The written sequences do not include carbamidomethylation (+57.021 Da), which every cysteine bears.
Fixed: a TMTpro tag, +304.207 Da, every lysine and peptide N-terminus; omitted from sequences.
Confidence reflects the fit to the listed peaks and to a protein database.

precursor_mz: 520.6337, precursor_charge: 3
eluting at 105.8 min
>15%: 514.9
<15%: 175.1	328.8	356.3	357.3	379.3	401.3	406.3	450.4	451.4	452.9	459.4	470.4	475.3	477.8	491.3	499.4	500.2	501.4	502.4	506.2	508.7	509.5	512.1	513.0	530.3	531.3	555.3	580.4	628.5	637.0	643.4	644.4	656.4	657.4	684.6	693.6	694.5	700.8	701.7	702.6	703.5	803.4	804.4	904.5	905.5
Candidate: TLHTCLELLR
ID confidence: almost certain, 99%
Mods: only the fixed ones
Calculated mass: 1558.8826 Da
Error: -2.1 ppm
Bond coverage: 8 of 9
Protein's organism: Homo sapiens
Observed mass: 1558.879 Da
Peak assignments: b3++ = 328.8; b4++ = 379.3; y3+ = 401.3; b1+ = 406.3; y7++ = 452.9; b5++ = 459.4; b2-H2O+ = 501.4; b2-H2O+ M+1 = 502.4; precursor-H2O+++ = 514.9; y4+ = 530.3; y4+ M+1 = 531.3; b7++ = 580.4; b8++ = 637.0; y5+ = 643.4; y5+ M+1 = 644.4; b3+ = 656.4; b3+ M+1 = 657.4; b9++ = 693.6; y6+ = 803.4; y6+ M+1 = 804.4; y7+ = 904.5; y7+ M+1 = 905.5

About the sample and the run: Species sampled: Homo sapiens. The sample: strain: HEK293A; material: cells; extract: streptavidin pulldown of biotinylated proteins; multiplexed conditions: Galphaq(Q209L)-TurboID, Galphaq(wild type)-TurboID, TurboID-CaaX control. Protease: trypsin. Instrument and fragmentation method: Orbitrap Fusion, CID. Expect fragment mass errors of up to 0.5 m/z.